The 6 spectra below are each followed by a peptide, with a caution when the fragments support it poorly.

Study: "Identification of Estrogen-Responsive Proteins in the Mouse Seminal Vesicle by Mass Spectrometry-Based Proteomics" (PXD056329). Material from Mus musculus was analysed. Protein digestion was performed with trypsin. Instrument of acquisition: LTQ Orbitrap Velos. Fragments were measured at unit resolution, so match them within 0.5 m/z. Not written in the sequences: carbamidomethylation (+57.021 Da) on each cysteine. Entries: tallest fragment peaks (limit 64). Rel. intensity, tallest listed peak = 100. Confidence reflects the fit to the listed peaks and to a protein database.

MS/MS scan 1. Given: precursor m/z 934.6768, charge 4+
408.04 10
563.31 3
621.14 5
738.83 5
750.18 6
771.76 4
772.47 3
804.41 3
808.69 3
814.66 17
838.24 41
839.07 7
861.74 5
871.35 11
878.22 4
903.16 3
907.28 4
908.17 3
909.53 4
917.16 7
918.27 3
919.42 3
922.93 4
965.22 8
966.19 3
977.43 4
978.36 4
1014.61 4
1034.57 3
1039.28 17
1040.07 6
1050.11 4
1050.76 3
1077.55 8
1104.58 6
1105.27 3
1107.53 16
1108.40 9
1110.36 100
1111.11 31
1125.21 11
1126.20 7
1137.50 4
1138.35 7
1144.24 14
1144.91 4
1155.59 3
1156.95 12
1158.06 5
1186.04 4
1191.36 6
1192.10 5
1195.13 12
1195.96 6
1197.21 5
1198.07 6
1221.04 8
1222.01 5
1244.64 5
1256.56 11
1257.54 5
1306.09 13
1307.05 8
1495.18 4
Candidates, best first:
- DMTNGSCKPVNTFVHEPLADVQAVCSQENVTCK (prob. 0.99)
Precursor mass error: -0.4 ppm
Order taken from the database: D1-A19, N29-V30, T31-K33
Assigned peaks:
408.04	y3
621.14	y5
750.18	y6
814.66	b22+++
838.24	b23+++
871.35	b24+++
878.22	y7
965.22	y8
966.19	y8 isotope
1039.28	b28+++
1050.11	b19++
1107.53	b20++
1110.36	b30+++
1125.21	y9
1126.20	y9 isotope
1156.95	b21++
1221.04	b22++
1256.56	b23++
1306.09	b24++

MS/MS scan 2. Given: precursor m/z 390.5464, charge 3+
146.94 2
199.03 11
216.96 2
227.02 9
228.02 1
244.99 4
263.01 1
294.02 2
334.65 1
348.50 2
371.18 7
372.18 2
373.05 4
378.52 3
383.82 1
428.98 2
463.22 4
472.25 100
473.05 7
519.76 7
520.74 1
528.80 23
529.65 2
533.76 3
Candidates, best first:
- EERGLLAEPR (prob. 0.55)
Assigned peaks:
199.03	b3-H2O++
378.52	y7++
472.25	y4 or b4

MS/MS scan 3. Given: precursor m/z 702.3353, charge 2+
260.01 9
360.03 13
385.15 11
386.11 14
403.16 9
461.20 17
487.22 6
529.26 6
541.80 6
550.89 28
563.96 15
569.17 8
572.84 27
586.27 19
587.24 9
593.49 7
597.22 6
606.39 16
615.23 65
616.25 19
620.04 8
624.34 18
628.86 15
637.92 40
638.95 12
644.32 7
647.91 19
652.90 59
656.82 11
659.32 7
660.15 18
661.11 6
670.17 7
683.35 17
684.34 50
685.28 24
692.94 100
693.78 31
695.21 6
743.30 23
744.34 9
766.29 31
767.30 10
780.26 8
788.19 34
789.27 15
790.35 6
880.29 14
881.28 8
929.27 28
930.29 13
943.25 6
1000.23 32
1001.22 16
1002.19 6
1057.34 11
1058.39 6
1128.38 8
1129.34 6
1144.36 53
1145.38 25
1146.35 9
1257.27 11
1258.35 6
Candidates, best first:
- VCSQYAAYGKEK (prob. 0.99)
Precursor mass error: +0.7 ppm
Order taken from the database: none
Assigned peaks:
260.01	b2
386.11	y3-H2O
461.20	y4
529.26	y9++
572.84	y10++
620.04	b5-H2O
637.92	b5
638.95	b5 isotope
652.90	y11++
692.94	prec-H2O++
695.21	y6
766.29	y7
767.30	y7 isotope
780.26	b7
929.27	y8
930.29	y8 isotope
943.25	b8
1000.23	b9
1001.22	b9 isotope
1057.34	y9
1058.39	y9 isotope
1128.38	b10
1129.34	b10 isotope
1144.36	y10
1145.38	y10 isotope
1257.27	b11
1258.35	b11 isotope

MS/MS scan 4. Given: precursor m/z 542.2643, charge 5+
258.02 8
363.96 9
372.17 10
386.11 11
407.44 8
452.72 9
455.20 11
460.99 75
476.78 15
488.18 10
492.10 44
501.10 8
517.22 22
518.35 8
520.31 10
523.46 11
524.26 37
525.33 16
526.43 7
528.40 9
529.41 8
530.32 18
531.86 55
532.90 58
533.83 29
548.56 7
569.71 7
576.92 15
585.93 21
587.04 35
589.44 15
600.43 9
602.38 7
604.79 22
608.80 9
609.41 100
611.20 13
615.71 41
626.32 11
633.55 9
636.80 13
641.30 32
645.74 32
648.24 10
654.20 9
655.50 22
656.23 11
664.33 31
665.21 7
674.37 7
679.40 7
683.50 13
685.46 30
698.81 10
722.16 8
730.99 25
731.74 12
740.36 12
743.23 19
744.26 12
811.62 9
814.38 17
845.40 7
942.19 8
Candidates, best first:
- [Gln->pyro-Glu]-QHDHLEAQKQEYHQAVQHLEQK (prob. 0.99)
Precursor mass error: -1.8 ppm
Order taken from the database: Q1-D3, L5-E6, A7-Q8, K9-E11, H13-Q17, L19-K22
Assigned peaks:
363.96	b3
372.17	b6++
386.11	y3-H2O
460.99	y11+++
501.10	b4
517.22	y4
518.35	y4 isotope
609.41	y10++
654.20	y5
664.33	b11++
743.23	b6
814.38	b7 or b13++
942.19	b8

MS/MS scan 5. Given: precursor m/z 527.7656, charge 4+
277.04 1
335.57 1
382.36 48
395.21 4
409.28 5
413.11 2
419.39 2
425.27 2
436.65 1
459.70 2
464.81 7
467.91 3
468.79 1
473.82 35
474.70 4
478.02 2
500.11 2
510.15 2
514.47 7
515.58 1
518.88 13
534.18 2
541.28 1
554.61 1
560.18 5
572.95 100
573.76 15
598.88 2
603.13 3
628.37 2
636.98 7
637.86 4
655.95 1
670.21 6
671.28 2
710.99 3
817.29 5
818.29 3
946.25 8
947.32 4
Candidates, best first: none found

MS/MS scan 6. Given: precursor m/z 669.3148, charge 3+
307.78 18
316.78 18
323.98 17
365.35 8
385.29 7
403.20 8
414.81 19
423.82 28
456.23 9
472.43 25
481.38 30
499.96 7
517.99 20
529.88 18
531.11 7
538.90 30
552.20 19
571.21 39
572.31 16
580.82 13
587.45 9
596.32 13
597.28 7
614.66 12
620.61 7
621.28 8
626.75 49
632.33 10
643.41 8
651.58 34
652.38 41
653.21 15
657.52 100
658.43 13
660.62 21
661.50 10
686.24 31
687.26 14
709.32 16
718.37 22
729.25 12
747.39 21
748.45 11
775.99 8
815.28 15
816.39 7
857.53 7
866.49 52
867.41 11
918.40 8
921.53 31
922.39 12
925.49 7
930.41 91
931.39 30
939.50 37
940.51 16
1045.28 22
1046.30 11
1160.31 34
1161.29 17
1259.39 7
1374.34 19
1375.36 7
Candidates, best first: no reliable match